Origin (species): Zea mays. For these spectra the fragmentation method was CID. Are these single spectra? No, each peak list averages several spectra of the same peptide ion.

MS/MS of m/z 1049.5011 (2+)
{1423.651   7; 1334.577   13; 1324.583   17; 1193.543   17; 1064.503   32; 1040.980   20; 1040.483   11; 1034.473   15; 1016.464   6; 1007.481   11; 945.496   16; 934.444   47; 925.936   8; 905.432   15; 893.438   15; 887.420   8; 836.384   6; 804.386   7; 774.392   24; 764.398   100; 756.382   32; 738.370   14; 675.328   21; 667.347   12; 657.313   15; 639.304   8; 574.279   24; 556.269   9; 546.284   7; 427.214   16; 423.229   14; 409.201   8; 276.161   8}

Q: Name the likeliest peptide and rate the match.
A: ETPVFTVMEGNEPPFFTR (confidence 0.99)

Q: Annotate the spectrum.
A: 764.398 is y6, 934.444 is y16++, 756.382 is b7-H2O, 1064.503 is y9, 774.392 is b7, 574.279 is b5, 675.328 is b6, 1040.980 is parent-NH3++, 1324.583 is y11, 1193.543 is y10, 427.214 is b4, 1034.473 is b9, 893.438 is y7, 657.313 is b6-H2O, 905.432 is b8, 423.229 is y3, 1334.577 is b12, 667.347 is y5, 1040.483 is parent-H2O++, 1007.481 is y8, 556.269 is b5-H2O, 276.161 is y2, 887.420 is b8-H2O, 925.936 is y16-NH3++, 409.201 is b4-H2O, 546.284 is a5, 1423.651 is y12, 1016.464 is b9-H2O, 836.384 is y14++

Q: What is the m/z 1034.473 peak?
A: mz=1034.473; ion=b9; description=the first 9 residues (ETPVFTVME), charge 1+